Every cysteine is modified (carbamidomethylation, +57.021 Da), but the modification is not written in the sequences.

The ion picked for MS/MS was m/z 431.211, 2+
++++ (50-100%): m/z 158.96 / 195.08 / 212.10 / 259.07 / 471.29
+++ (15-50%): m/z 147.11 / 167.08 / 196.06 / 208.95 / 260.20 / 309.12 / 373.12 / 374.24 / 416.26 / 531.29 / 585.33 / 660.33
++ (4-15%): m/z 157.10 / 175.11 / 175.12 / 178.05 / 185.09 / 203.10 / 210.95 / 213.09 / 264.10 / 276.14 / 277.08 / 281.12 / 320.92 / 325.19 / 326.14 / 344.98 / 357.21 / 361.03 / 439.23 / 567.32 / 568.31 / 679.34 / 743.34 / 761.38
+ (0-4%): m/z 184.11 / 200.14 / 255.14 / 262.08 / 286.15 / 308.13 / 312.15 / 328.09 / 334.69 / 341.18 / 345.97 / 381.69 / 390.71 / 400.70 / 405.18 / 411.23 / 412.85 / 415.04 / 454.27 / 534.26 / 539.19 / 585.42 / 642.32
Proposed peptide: EM[+15.9949]NPNIK (secure)
Monoisotopic mass: 860.4062 Da
Bonds covered: 5 of 6
Source protein: Cystathionine beta-synthase (Bd3796, Q6MGX3)
Taxon: Bdellovibrio bacteriovorus
Precursor neutral mass: 860.407 Da
Interpreted peaks: y1 = 147.11, b2-CH4SO = 213.09, b2-H2O = 259.07, y2 = 260.20, b2 = 277.08, internal PNI = 325.19, internal NPN = 326.14, y3-NH3 = 357.21, b3-H2O = 373.12, y3 = 374.24, internal NPNI = 439.23, y4-NH3 = 454.27, y4 = 471.29, y5-NH3 = 568.31, y5 = 585.33

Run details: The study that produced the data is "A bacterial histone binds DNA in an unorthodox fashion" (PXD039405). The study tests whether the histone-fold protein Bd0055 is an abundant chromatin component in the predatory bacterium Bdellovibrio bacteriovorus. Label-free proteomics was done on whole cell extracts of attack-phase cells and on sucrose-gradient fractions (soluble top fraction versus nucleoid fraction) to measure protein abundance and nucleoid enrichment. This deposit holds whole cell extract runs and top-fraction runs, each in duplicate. Sample conditions: organism: Bdellovibrio bacteriovorus; material: cells; extract: whole cell extract; method: Q Exactive, HCD, 120 min gradient. The digest was prepared with trypsin. Fragmentation: HCD.